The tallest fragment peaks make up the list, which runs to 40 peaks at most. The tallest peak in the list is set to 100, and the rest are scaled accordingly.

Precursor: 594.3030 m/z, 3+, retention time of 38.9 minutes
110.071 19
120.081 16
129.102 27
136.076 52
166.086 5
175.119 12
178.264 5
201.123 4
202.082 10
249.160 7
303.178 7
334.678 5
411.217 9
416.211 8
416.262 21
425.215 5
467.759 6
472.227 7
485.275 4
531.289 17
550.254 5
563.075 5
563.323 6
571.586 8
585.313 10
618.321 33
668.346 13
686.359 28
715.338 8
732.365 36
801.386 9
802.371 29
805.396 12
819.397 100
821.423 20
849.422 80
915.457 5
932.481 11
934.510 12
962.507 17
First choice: SNNRITYISNSDLQR
Confidence: very strong
PTMs: none
Chemical formula: C73H121N25O27
Share of listed intensity explained: 81%
Cleavages seen: 12 of 14
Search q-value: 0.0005
From protein: Toll-like receptor 2 (TLR2, O60603)
Residues: 60-74
Neutral mass: 1779.887 Da
Explained peaks: 175.119 y1 +R, 303.178 y2 +Q, 416.262 y3 +L, 531.289 y4 +D, 618.321 y5 +S, 732.365 y6 +N, 819.397 y7 +S, 932.481 y8 +I, 202.082 b2 +SN, 472.227 b4 +NR, 585.313 b5 +I, 686.359 b6 +T, 849.422 b7 +Y, 425.215 b7^2+, 962.507 b8 +I, 715.338 y6-NH3, 801.386 y7-H2O, 802.371 y7-NH3, 915.457 y8-NH3, 668.346 b6-H2O, 334.678 b6-H2O^2+, 416.211 b7-H2O^2+, 821.423 a7, 934.510 a8, 201.123 internal IS, 136.076 Imm-Y

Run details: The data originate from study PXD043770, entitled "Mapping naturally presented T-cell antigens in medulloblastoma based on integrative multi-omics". Species sampled: Homo sapiens. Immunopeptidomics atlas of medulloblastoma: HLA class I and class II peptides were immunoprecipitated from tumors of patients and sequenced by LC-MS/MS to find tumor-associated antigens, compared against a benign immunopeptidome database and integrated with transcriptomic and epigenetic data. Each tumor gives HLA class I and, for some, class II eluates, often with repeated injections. The sample: material: brain tumor tissue; clinical group: medulloblastoma; extract: HLA class II immunoprecipitation (Tü39 and L243). Which protease was used? None; the peptides were measured undigested. Run on Orbitrap Fusion Lumos, fragmented with HCD.